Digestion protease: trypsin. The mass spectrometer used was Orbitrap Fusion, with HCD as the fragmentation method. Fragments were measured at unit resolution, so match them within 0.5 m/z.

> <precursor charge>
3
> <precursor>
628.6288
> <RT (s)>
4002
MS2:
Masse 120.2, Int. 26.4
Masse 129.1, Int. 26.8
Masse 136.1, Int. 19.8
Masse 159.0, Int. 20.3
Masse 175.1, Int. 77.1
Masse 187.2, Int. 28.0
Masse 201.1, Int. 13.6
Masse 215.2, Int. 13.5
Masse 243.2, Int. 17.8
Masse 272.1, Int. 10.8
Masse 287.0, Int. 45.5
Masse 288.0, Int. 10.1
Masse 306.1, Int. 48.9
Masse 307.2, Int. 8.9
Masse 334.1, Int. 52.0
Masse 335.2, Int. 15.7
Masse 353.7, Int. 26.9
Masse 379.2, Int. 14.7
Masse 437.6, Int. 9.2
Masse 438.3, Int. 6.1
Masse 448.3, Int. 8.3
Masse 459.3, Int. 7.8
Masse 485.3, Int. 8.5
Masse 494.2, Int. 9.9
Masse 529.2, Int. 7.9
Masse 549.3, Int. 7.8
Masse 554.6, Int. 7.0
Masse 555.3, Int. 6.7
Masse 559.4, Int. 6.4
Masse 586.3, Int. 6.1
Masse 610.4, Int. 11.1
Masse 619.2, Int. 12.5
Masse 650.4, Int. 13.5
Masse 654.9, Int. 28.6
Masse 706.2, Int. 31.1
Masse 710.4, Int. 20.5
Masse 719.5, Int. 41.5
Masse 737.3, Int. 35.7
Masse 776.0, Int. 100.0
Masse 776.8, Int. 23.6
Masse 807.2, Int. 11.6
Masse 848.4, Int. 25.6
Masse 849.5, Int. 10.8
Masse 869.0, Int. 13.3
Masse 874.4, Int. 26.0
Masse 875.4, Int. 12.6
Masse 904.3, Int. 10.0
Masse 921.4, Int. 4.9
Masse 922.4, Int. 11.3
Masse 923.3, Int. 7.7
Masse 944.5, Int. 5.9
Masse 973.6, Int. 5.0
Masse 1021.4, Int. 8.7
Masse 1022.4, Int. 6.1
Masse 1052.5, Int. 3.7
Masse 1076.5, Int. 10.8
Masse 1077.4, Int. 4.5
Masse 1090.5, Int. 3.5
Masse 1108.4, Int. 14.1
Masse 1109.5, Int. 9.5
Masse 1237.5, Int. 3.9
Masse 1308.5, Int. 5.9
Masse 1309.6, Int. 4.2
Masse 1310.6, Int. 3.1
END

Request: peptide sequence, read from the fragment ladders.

Precursor m/z 628.6288, charge 3+, neutral mass 1882.865 Da.

For the y series, read from the C-terminus and start from water plus a proton (19.018):
y1 175.1: +156.1 = R
y3 448.3: +273.2 = a gap that fits S + W (order open)
y4 549.3: +101.0 = T
y5 650.4: +101.1 = T
y6 737.3: +86.9 = S
y7 874.4: +137.1 = H
y8 1021.4: +147.0 = F
y9 1108.4: +87.0 = S
y10 1237.5: +129.1 = E
y11 1308.5: +71.0 = A
From the last y ion to the intact peptide (MH+): 575.4 = a gap, left open

Together the steps give {575.4}AESFHSTT{273.2}R, with each open stretch written as its mass.

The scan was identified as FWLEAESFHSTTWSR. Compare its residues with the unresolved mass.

Gap 575.4 -> FWLE (575.274)
Gap 273.2 -> WS (273.111)
The peptide's calculated mass is 1882.864 Da.

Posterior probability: 99%
What each peak is: 776.0: y13++, 175.1: y1, 334.1: b2, 306.1: a2, 719.5: y12++, 737.3: y6, 654.9: y11++, 874.4: y7, 159.0: imm W, 1108.4: y9, 650.4: y5, 869.0: y14++, 875.4: y7 isotope, 619.2: y10++, 610.4: y10-H2O++, 1109.5: y9 isotope, 437.6: y7++, 1021.4: y8, 448.3: y3, 549.3: y4, 554.6: y9++, 1022.4: y8 isotope, 1308.5: y11, 1309.6: y11 isotope, 1237.5: y10, 1090.5: y9-H2O